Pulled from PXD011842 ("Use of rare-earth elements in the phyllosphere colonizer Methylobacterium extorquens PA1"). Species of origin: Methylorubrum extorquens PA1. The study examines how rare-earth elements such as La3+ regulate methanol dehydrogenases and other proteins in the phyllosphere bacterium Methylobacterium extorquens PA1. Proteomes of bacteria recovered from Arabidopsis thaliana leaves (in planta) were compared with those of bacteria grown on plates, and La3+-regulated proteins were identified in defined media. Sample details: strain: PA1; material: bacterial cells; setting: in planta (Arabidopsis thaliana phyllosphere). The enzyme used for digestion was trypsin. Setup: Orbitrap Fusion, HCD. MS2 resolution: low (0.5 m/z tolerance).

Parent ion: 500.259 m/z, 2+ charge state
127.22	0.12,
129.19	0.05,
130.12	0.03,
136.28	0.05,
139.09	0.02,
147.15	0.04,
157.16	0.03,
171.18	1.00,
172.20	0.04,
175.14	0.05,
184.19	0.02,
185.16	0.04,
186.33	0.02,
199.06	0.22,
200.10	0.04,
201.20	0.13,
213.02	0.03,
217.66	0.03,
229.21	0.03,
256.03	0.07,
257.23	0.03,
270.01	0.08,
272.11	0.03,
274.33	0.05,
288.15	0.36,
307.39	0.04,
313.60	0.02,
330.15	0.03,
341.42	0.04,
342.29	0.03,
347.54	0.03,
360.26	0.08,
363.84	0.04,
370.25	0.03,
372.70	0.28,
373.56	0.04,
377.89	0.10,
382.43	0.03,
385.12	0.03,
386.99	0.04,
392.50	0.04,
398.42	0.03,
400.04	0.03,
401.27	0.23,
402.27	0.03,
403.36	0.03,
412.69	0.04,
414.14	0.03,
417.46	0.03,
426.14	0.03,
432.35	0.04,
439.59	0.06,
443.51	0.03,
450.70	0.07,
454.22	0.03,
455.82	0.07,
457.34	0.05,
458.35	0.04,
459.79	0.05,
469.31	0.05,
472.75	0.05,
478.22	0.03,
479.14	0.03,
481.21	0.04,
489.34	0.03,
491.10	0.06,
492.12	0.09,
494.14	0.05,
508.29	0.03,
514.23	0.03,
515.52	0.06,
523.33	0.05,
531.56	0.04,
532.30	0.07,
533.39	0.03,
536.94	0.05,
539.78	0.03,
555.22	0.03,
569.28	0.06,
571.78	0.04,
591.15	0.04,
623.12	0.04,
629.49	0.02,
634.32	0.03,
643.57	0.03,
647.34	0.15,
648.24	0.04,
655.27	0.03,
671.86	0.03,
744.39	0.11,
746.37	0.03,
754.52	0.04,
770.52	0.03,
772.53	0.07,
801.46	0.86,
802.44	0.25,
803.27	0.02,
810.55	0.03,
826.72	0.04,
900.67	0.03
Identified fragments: 171.18: a2, 175.14: y1, 199.06: b2, 288.15: y2, 372.70: y6^2+, 401.27: y7^2+, 492.12: precursor-NH3^2+, 532.30: y4, 533.39: y4 isotope, 647.34: y5, 648.24: y5 isotope, 744.39: y6, 801.46: y7, 802.44: y7 isotope
Ranking:
- VVGPDEDLR (confident, 99%)
PTMs: none
Elemental formula: C42H70N12O16
Calculated mass: 998.5033 Da
Explained intensity: 51%
Bond coverage: 6 of 8
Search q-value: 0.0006
From protein: Leucine-binding protein domain-containing protein (TK0001_4736, A0A2N9AVE8)
Protein's organism: Methylorubrum extorquens
Residues the ladder does not order: E6-D7